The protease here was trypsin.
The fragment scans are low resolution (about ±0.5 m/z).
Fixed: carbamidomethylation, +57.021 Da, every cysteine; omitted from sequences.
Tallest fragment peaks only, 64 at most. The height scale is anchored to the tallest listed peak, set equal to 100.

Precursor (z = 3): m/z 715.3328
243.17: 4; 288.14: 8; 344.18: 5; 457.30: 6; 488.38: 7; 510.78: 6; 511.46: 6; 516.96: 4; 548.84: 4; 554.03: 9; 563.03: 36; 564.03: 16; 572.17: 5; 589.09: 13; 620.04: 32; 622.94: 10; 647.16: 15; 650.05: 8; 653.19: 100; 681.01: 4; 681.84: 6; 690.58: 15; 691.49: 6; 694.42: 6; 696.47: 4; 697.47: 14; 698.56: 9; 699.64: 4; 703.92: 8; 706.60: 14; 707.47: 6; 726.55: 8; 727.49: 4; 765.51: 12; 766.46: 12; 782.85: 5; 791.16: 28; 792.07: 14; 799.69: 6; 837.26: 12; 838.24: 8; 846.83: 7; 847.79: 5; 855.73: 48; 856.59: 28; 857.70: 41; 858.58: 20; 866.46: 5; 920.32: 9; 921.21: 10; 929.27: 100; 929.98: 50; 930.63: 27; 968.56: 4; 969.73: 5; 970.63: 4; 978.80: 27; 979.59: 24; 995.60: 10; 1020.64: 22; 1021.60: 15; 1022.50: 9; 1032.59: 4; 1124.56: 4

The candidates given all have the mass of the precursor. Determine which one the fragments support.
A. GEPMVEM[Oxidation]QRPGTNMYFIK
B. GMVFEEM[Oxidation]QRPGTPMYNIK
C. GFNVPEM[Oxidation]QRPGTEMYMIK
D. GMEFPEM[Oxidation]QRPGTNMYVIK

GMVFEEM[Oxidation]QRPGTPMYNIK, candidate B. Number of matched b and y ions: 2 for A, 17 for B, 3 for C and 8 for D.

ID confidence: 99%
Explained peaks: 765.51 y6+, 866.46 y7+, 1020.64 y9+, 510.78 y9++, 589.09 y10++, 653.19 y11++, 726.55 y12++, 791.16 y13++, 855.73 y14++, 929.27 y15++, 620.04 y15+++, 978.80 y16++, 288.14 b3+, 968.56 b8+, 1124.56 b9+, 563.03 b9++, 690.58 b12++, 243.17 y2-NH3+, 554.03 b9-H2O++, 1021.60 y9+ M+1